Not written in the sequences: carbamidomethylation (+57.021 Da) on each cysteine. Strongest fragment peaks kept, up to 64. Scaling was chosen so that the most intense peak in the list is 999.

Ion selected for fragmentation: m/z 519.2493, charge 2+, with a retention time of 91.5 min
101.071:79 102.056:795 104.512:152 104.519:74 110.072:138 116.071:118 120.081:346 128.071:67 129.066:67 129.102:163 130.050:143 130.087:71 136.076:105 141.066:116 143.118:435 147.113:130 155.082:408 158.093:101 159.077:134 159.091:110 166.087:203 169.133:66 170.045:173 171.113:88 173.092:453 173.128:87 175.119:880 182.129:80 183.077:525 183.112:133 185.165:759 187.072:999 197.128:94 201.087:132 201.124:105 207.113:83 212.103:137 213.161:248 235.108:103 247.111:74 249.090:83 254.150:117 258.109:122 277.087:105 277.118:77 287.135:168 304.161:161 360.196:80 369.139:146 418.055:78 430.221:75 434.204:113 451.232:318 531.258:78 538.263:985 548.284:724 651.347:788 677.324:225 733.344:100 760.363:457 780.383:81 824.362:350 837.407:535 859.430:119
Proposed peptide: EAGELSFER (confident)
Mods: none
Chemical formula: C44H68N12O17
Calculated mass: 1036.4825 Da
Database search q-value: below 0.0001
From protein: CobW C-terminal domain-containing protein (BB0181, A0A0H3LGM7)
Organism: Bordetella bronchiseptica
Residues whose order the peaks leave open: E1-A2
Labelled peaks: [(187.072, "int(GE)"), (538.263, "y4"), (175.119, "y1"), (102.056, "a1"), (651.347, "y5"), (837.407, "y7"), (183.077, "b2-H2O"), (173.092, "a2"), (120.081, "F immonium"), (451.232, "y3"), (287.135, "y2-NH3"), (304.161, "y2"), (369.139, "b4-H2O"), (159.077, "int(GE-CO)"), (183.112, "int(LS-H2O)"), (201.087, "b2"), (258.109, "b3"), (434.204, "y3-NH3"), (201.124, "int(LS)"), (235.108, "int(SF)"), (158.093, "y1-NH3"), (173.128, "int(LS-CO)"), (207.113, "int(SF-CO)"), (780.383, "y6"), (101.071, "int(AG-CO)"), (277.118, "int(FE)"), (129.066, "int(AG)")]
Another precursor seems to contribute: IVM[Oxidation]EPFER, charge 2, m/z 518.76; its peaks: b2 213.161, b3 360.196, y4 548.284, y5 677.324, y6 824.362

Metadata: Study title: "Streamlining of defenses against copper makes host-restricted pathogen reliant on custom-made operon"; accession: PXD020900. The sample was taken from Bordetella bronchiseptica. Sample details: material: cells; medium: Stainer-Scholte medium. Enzymatic digestion was performed using trypsin. The data come from Q Exactive.